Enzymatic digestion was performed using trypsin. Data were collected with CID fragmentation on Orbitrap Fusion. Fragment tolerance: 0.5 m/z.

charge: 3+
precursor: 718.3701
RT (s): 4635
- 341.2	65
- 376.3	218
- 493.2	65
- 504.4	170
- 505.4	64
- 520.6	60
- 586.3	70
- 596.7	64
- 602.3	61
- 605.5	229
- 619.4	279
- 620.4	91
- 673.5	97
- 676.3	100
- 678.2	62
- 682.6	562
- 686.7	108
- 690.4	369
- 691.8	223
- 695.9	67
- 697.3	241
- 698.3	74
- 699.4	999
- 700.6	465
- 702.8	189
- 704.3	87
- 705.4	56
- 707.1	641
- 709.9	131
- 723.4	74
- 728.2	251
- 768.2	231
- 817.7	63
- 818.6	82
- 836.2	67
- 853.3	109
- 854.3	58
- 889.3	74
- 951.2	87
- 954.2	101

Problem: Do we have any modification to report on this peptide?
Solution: Yes, it carries a TMT 6/10/11-plex tag on the N-terminus, carbamidomethylation on C8 and a TMT 6/10/11-plex tag on K14.

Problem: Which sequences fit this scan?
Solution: [+229.1629]-NLEIPQDC[+57.0215]TYADQK[+229.1629] (very strong)

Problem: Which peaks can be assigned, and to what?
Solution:
699.4  b4
690.4  y4
619.4  y3
728.2  y10^2
768.2  b11^2
376.3  y1
504.4  y2
620.4  y3 M+1
723.4  b10-H2O^2
586.3  b3
505.4  y2 M+1
602.3  y3-NH3

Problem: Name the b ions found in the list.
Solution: b3, b4 and b11.